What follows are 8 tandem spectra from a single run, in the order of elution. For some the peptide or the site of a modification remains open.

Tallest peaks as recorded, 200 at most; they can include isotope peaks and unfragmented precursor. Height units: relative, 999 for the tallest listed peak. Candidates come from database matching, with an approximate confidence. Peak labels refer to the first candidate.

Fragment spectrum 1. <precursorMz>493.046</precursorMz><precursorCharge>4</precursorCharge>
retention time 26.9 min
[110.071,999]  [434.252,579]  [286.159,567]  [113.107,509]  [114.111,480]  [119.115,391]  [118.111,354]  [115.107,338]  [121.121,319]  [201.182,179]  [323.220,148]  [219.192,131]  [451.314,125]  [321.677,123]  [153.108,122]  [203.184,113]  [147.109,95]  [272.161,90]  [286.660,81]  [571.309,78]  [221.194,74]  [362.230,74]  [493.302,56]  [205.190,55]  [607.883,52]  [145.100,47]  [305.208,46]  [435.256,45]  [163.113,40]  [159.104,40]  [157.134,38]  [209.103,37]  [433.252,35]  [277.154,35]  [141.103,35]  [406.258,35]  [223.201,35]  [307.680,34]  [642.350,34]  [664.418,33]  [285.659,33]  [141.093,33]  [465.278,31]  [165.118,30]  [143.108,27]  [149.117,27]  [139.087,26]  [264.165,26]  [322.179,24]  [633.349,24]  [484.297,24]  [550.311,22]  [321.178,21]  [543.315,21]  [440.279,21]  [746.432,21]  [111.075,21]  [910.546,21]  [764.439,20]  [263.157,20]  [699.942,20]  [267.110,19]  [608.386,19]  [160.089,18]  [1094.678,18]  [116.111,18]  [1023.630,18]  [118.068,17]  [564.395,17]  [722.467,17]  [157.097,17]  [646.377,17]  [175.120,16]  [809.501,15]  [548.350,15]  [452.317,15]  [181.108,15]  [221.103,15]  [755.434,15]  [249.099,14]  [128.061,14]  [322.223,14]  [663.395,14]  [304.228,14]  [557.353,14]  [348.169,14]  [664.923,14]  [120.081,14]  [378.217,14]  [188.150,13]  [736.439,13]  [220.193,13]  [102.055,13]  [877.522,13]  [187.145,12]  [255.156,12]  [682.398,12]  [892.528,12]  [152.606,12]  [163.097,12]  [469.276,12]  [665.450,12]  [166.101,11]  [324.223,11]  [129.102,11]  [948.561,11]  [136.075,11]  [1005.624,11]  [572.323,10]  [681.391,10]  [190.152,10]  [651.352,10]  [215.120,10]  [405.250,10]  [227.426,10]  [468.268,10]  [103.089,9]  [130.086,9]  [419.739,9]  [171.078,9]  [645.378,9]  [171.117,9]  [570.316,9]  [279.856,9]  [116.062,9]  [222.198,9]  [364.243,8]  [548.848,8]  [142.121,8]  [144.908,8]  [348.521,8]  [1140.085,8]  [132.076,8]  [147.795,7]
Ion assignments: none
Proposed sequence: no confident match

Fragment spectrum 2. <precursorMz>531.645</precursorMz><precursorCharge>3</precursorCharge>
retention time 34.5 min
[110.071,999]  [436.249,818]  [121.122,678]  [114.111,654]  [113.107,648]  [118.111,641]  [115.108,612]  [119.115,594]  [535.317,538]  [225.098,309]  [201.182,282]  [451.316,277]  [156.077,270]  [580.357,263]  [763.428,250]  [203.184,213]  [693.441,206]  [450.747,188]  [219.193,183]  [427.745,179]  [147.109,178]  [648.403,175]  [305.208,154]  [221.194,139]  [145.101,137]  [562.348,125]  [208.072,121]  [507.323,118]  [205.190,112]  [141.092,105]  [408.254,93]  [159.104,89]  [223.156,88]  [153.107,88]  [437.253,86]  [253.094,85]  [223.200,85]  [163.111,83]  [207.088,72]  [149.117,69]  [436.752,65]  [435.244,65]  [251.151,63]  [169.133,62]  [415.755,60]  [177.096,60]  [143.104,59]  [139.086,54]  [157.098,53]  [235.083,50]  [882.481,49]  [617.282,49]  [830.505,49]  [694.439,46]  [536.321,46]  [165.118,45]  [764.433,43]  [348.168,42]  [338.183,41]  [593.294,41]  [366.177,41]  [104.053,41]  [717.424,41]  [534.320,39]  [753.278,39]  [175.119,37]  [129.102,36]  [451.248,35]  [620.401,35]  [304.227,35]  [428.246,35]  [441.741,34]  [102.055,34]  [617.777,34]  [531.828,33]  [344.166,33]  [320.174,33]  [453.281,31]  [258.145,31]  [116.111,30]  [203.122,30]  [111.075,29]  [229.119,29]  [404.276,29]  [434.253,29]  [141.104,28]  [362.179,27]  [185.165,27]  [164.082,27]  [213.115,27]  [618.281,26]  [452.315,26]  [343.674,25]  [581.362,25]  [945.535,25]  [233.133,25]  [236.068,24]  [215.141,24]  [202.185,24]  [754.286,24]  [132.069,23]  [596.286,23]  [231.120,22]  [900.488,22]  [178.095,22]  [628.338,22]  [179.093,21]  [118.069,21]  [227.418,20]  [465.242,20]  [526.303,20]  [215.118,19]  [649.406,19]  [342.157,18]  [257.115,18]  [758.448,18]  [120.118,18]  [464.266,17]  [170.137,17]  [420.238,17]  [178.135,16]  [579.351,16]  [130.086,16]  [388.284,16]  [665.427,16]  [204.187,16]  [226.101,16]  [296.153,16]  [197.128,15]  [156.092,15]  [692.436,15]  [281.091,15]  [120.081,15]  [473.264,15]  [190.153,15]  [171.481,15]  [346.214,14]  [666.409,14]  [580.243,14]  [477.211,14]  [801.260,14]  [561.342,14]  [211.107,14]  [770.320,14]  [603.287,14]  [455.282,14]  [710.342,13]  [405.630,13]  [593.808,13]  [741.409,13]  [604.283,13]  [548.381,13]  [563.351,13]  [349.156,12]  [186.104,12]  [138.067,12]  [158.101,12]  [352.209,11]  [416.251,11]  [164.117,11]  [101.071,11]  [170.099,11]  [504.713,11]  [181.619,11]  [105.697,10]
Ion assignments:
mz,ion
451.316,y(1)
580.357,y(2)
693.441,y(3)
830.505,y(4)
415.755,y(4)(2+)
945.535,y(5)
473.264,y(5)(2+)
579.351,y(7)(2+)
436.249,b(1)
535.317,b(2)
648.403,b(3)
763.428,b(4)
900.488,b(5)
450.747,b(5)(2+)
562.348,y(2)-18
464.266,y(5)-18(2+)
882.481,b(5)-18
441.741,b(5)-18(2+)
408.254,a(1)
507.323,a(2)
620.401,a(3)
223.156,internal HL-28
225.098,internal N(deam)H-28
229.119,internal IN(deam)
251.151,internal HL
253.094,internal N(deam)H
366.177,internal IN(deam)H
465.242,internal VIN(deam)H
102.055,imm(E)
104.053,imm(M)
110.071,imm(H)
113.107,tag reporter
114.111,tag reporter
115.108,tag reporter
116.111,tag reporter
118.111,tag reporter
119.115,tag reporter
120.118,tag reporter
121.122,tag reporter
111.075,imm(H)+i
226.101,internal N(deam)H-28+i
437.253,b(1)+i
451.248,b(5)(2+)+i
452.315,y(1)+i
536.321,b(2)+i
563.351,y(2)-18+i
581.362,y(2)+i
649.406,b(3)+i
694.439,y(3)+i
764.433,b(4)+i
Proposed sequence: (itraq8)-MVIN(deam)HLEK(itraq8)
Confidence in the match: near certain, 99%

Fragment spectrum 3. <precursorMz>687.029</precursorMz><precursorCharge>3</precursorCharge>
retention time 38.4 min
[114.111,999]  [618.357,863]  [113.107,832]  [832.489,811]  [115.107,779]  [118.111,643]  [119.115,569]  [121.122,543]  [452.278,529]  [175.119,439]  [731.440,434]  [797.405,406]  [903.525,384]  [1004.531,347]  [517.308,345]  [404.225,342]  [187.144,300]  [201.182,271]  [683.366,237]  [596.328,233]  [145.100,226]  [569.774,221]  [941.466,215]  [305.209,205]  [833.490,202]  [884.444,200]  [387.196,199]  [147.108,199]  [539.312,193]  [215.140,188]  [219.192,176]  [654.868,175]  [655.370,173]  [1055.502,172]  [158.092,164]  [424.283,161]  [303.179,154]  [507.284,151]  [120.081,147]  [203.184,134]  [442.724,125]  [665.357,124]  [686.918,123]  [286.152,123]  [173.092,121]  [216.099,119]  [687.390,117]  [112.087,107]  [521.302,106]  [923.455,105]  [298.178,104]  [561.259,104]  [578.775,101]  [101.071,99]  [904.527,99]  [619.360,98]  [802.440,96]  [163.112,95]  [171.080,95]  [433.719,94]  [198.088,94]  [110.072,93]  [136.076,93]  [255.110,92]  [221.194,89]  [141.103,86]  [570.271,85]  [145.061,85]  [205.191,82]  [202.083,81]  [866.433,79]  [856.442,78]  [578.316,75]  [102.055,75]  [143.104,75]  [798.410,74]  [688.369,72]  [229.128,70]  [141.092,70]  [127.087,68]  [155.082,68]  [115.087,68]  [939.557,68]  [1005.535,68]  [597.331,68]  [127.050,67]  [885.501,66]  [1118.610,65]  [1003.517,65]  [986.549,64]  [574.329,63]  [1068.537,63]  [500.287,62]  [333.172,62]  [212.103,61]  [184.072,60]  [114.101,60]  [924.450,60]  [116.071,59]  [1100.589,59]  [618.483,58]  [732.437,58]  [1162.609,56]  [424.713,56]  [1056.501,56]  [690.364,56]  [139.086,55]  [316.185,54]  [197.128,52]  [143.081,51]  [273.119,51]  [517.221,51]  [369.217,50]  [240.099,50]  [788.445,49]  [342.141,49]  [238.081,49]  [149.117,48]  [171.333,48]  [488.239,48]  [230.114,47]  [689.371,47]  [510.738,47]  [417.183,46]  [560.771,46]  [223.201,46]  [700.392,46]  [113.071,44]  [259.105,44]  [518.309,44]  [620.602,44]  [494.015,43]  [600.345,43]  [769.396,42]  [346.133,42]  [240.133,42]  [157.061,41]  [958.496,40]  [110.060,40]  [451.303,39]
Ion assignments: none
Proposed sequence: unassigned

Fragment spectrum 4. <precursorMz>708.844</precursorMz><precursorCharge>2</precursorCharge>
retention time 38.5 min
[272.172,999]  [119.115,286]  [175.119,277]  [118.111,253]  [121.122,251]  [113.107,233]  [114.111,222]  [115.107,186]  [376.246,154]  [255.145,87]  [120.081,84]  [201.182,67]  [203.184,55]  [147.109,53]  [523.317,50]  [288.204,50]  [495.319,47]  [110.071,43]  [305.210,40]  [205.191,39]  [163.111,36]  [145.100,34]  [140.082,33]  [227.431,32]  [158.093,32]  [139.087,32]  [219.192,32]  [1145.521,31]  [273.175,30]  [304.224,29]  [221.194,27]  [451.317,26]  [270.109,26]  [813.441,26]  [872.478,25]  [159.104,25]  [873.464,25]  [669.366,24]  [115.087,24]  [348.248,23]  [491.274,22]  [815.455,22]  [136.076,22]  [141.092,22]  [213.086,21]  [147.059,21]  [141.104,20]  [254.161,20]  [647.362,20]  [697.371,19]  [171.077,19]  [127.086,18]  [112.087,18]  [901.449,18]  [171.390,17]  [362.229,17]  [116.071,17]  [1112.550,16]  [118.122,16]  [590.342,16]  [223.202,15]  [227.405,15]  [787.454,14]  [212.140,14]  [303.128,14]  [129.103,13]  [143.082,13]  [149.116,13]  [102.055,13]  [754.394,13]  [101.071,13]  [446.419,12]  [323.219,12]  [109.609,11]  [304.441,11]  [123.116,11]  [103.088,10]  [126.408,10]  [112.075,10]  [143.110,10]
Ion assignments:
mz,ion
175.119,y(1)
272.172,y(2)
376.246,b(1)
523.317,b(2)
697.371,b(3)
754.394,b(4)
901.449,b(5)
1145.521,b(7)
158.093,y(1)-17
254.161,y(2)-18
255.145,y(2)-17
348.248,a(1)
495.319,a(2)
669.366,a(3)
873.464,a(5)
213.086,internal DP
102.055,imm(E)
112.087,imm(R-17)
305.210,cleaved tag
113.107,tag reporter
114.111,tag reporter
115.107,tag reporter
118.111,tag reporter
118.122,tag reporter
119.115,tag reporter
121.122,tag reporter
273.175,y(2)+i
Proposed sequence: (itraq8)-AFC(pam)GFEDPR
Confidence in the match: very likely, 90%

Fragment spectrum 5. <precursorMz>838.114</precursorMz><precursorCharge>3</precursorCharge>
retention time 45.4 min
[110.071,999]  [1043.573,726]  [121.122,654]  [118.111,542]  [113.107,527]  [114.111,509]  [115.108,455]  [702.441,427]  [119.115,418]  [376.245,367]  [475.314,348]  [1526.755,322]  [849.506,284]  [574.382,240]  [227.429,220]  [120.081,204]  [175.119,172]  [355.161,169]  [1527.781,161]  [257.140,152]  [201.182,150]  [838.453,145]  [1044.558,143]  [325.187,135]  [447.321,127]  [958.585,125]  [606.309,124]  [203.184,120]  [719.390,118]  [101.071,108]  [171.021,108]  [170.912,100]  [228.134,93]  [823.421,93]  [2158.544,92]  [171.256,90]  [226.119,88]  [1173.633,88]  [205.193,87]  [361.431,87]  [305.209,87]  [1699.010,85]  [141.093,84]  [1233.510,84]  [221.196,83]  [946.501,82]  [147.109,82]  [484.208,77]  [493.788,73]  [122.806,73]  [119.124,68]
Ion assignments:
mz,ion
175.119,y(1)
606.309,y(5)
719.390,y(6)
946.501,y(8)
1043.573,y(9)
1526.755,y(13)
376.245,b(1)
475.314,b(2)
574.382,b(3)
702.441,b(4)
849.506,b(5)
493.788,b(6)(2+)
823.421,y(14)-18(2+)
447.321,a(2)
226.119,internal PQ
228.134,internal VQ
325.187,internal PQV
355.161,internal PEQ
101.071,imm(Q)
110.071,imm(H)
305.209,cleaved tag
113.107,tag reporter
114.111,tag reporter
115.108,tag reporter
118.111,tag reporter
119.115,tag reporter
121.122,tag reporter
Proposed sequence: (itraq8)-AVVQFHPEQEPQVLSC(pam)IGR
Confidence in the match: likely, 70%

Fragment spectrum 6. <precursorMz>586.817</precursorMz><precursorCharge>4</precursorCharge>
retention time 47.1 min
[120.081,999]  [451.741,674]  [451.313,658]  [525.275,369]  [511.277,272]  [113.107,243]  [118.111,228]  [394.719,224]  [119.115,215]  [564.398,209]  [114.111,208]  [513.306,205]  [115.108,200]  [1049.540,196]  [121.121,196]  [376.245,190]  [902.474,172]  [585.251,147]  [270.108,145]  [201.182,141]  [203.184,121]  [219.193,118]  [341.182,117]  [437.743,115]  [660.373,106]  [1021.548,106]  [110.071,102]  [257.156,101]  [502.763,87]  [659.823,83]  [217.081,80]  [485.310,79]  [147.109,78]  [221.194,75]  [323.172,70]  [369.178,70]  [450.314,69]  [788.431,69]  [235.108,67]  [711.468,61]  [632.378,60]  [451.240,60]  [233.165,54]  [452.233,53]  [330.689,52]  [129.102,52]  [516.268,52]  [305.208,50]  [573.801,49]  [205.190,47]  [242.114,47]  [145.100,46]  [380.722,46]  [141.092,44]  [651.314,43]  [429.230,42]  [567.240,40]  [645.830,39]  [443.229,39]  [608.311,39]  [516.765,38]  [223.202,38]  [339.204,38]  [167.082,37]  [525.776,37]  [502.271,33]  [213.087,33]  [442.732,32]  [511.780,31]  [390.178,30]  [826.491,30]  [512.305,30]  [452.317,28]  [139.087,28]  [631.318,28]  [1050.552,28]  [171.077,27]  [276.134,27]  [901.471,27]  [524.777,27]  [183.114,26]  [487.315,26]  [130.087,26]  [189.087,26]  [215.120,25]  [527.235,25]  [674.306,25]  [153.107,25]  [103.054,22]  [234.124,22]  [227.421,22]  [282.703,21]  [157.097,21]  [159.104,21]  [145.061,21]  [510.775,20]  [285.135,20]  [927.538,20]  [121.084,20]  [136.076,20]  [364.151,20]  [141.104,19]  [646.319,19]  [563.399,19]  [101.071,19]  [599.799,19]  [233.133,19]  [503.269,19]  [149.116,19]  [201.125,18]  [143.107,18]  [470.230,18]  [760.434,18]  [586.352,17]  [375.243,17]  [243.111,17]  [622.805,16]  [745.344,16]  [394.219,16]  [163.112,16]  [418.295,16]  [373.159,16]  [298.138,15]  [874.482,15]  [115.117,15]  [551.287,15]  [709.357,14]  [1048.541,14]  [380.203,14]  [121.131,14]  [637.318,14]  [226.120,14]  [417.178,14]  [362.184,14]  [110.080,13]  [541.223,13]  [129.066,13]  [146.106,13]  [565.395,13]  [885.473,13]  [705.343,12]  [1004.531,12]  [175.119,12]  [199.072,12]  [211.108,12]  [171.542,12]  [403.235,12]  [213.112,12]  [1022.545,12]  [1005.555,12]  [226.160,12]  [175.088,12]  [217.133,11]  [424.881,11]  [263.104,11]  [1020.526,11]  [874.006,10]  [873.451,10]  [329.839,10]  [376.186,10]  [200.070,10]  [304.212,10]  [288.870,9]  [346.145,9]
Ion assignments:
mz,ion
451.313,y(1)
226.160,y(1)(2+)
564.398,y(2)
282.703,y(2)(2+)
711.468,y(3)
826.491,y(4)
927.538,y(5)
376.245,b(1)
513.306,b(2)
257.156,b(2)(2+)
660.373,b(3)
330.689,b(3)(2+)
788.431,b(4)
394.719,b(4)(2+)
902.474,b(5)
451.741,b(5)(2+)
1049.540,b(6)
525.275,b(6)(2+)
573.801,b(7)(2+)
631.318,b(8)(2+)
659.823,b(9)(2+)
709.357,b(10)(2+)
442.732,b(5)-18(2+)
443.229,b(5)-17(2+)
516.268,b(6)-18(2+)
622.805,b(8)-17(2+)
651.314,b(9)-17(2+)
485.310,a(2)
632.378,a(3)
760.434,a(4)
874.482,a(5)
1021.548,a(6)
129.102,internal GV-28
157.097,internal GV
189.087,internal TD-28
199.072,internal TD-18
213.087,internal PN(deam)
217.081,internal TD
270.108,internal PN(deam)G
276.134,internal FQ
285.135,internal HF
364.151,internal TDF
369.178,internal PN(deam)GV
376.186,internal DFI
527.235,internal HFQN
585.251,internal PN(deam)GVTD
101.071,imm(Q)
110.071,imm(H)
305.208,cleaved tag
113.107,tag reporter
114.111,tag reporter
115.108,tag reporter
115.117,tag reporter
118.111,tag reporter
119.115,tag reporter
121.121,tag reporter
452.317,y(1)+i
516.765,b(6)-18(2+)+i
525.776,b(6)(2+)+i
1022.545,a(6)+i
1050.552,b(6)+i
Proposed sequence: (itraq8)-AHFQNFPN(deam)GVTDFIK(itraq8)
Confidence in the match: near certain, 98%

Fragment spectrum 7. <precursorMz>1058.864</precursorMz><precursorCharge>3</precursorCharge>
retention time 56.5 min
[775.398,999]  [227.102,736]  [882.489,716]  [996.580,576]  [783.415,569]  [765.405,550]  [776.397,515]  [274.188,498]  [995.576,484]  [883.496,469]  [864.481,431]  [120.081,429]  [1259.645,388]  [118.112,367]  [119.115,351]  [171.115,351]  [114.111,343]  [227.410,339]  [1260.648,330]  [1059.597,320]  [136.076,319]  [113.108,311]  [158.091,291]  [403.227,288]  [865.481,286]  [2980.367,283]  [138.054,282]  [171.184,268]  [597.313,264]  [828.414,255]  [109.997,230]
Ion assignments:
mz,ion
274.188,y(2)
403.227,y(3)
775.398,y(7)
597.313,b(2)
783.415,b(4)
882.489,b(5)
995.576,b(6)
158.091,y(1)-17
765.405,b(4)-18
864.481,b(5)-18
227.102,internal PE
136.076,imm(Y)
113.108,tag reporter
114.111,tag reporter
118.112,tag reporter
119.115,tag reporter
776.397,y(7)+i
865.481,b(5)-18+i
883.496,b(5)+i
996.580,b(6)+i
Proposed sequence: (itraq8)-YEVSVIPEYFSGPGSPLTGN(deam)AATEEVR
Confidence in the match: likely, 70%
Lower-ranked matches: (itraq8)-YEVSVIPEYFSGPGSPLTGNAATEEVR selected as M+1 (long shot, 20%)

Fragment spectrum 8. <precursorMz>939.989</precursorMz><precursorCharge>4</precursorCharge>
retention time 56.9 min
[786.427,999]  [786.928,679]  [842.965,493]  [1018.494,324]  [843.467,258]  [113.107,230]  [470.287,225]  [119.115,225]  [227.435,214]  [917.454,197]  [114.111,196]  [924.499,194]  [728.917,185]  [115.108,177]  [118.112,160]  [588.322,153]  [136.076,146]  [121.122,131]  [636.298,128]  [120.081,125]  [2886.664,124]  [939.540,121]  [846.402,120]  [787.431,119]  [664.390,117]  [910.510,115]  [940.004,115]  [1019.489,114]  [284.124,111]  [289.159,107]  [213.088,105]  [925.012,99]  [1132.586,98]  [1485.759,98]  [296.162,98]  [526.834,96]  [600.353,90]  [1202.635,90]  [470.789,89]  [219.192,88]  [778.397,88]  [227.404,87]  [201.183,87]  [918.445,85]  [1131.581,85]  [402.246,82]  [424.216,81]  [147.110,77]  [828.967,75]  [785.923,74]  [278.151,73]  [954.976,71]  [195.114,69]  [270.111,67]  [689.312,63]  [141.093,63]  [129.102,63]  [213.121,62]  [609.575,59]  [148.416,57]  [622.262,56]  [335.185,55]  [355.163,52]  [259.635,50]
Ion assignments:
mz,ion
289.159,y(3)
402.246,y(4)
588.322,y(5)
846.402,y(7)
917.454,y(8)
1018.494,y(9)
1131.581,y(10)
1202.635,y(11)
1485.759,y(14)
954.976,y(19)(2+)
470.287,b(3)(2+)
526.834,b(4)(2+)
664.390,b(6)(2+)
728.917,b(7)(2+)
786.427,b(8)(2+)
842.965,b(9)(2+)
924.499,b(10)(2+)
195.114,internal PP
213.088,internal PD
278.151,internal PPT-18
284.124,internal PDA
296.162,internal PPT
355.163,internal PDAA
424.216,internal PPTAG
136.076,imm(Y)
113.107,tag reporter
114.111,tag reporter
115.108,tag reporter
118.112,tag reporter
119.115,tag reporter
121.122,tag reporter
470.789,b(3)(2+)+i
786.928,b(8)(2+)+i
787.431,b(8)(2+)+2i
843.467,b(9)(2+)+i
1019.489,y(9)+i
1132.586,y(10)+i
Proposed sequence: (itraq8)-K(itraq8)SDLFQEDLYPPTAGPDAALTAEEWLGGR selected as M+1
Confidence in the match: near certain, 99%

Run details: Sample origin: Capra hircus. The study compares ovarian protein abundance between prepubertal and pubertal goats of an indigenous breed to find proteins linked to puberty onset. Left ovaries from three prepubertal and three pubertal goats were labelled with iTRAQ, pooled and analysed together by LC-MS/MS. Sample details: strain: Anhui white goat; material: ovary; itraq mix: prepubertal and pubertal ovaries. The enzyme used for digestion was trypsin. For these measurements the instrument was Q Exactive HF.